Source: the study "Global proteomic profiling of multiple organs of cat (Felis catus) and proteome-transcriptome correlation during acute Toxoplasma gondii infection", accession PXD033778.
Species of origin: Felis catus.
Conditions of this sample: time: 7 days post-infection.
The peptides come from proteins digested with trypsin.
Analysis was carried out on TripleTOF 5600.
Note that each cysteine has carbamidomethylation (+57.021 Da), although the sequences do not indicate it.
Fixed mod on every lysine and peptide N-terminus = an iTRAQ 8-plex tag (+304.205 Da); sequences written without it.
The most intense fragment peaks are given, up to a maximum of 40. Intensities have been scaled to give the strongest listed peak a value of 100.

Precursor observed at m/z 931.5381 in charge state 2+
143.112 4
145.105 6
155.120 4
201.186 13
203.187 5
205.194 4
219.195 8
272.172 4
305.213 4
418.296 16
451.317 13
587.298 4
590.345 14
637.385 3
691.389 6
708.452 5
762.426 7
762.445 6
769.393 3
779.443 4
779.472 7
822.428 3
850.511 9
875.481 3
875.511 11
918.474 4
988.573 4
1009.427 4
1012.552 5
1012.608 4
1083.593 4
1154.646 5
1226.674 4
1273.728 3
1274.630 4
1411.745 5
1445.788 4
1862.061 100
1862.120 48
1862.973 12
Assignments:
451.317 → y1
779.472 → y4
850.511 → y5
418.296 → b1
590.345 → b3
691.389 → b4
762.426 → b5
875.511 → b6
1083.593 → b8
1154.646 → b9
1411.745 → b11
762.445 → y4-NH3
1862.061 → prec
305.213 → tag ion
Leading candidate: LGDTALHAAAWK
Confidence: 99%
Close rivals: nothing close
Mods: only the fixed ones
Share of listed intensity explained: 55%
Backbone bonds with an ion: 9 of 11
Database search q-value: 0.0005
Source protein: Osteoclast stimulating factor 1 (OSTF1, A0ABI7YNR4)
Species: Felis catus
Measured neutral mass: 1861.062 Da
Order not shown by the fragments: G2-D3, A10-W11